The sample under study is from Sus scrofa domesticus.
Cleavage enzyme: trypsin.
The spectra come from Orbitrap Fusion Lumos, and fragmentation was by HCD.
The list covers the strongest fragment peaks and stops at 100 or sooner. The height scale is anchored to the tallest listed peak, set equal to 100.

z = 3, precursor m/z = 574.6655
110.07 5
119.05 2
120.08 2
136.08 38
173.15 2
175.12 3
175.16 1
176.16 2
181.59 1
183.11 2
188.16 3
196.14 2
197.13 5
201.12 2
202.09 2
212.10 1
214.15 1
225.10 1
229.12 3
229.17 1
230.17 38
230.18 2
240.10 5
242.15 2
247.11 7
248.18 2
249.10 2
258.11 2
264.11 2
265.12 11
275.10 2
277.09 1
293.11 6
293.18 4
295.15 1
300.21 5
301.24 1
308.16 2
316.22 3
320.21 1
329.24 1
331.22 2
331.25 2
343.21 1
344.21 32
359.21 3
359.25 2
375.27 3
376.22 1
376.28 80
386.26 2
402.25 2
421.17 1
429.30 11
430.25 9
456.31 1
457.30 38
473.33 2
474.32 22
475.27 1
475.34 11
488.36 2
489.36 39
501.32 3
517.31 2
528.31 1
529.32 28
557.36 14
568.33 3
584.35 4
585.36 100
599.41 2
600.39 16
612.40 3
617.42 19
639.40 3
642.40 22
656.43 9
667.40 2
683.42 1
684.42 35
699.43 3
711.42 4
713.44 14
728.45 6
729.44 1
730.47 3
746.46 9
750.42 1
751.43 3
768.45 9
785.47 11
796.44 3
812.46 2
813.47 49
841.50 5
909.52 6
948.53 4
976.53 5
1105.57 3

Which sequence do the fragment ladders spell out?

The 3+ precursor at m/z 574.6655 corresponds to a neutral mass of 1720.975 Da.

Start at 19.018 (water plus a proton) and follow the y series from the C-terminus:
y1 376.28: +357.26 = K(+229.16)
y2 489.36: +113.08 = L/I
y3 617.42: +128.06 = Q
y4 746.46: +129.04 = E
y5 909.52: +163.06 = Y
From the final y ion to the whole peptide (MH+): 812.46 = an unassigned stretch

b series, N-terminal end first, starting from the mass of a proton (1.007):
b1 344.21: +343.20 = N with the terminal +229.16
b2 457.30: +113.09 = L/I
b3 585.36: +128.06 = Q
b4 684.42: +99.06 = V
b5 813.47: +129.05 = E
b6 976.53: +163.06 = Y
b7 1105.57: +129.04 = E
From the last b ion up to MH+ less water: 598.40 = an unassigned stretch

With a calculated mass of 1720.977 Da, (tmt)-NLQVEYEQLK(tmt) is the matched peptide. Caveat: nothing in these steps tells L from I.

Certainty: confident, 99%
Fragment assignments: b3 (585.36), y1 (376.28), b5 (813.47), y2 (489.36), Y immonium (136.08), b2 (457.30), tag ion (230.17), b4 (684.42), b1 (344.21), y3 (617.42), y3-NH3 (600.39), a3 (557.36), internal EY-CO (265.12), a5 (785.47), a2 (429.30), y4 (746.46), a4 (656.43), internal EY (293.11), y5 (909.52), y4-H2O (728.45), internal EQ-H2O (240.10), b6 (976.53), a6 (948.53), b5-NH3 (796.44), internal VE (229.12), b3-NH3 (568.33), a1 (316.22), b7 (1105.57), b4-NH3 (667.40), y3-H2O (599.41), internal EY-H2O (275.10), y1-NH3 (359.25), internal EQ (258.11), internal LQ (242.15), internal VE-CO (201.12), internal LQ-CO (214.15), y4-NH3 (729.44), internal YEQ (421.17)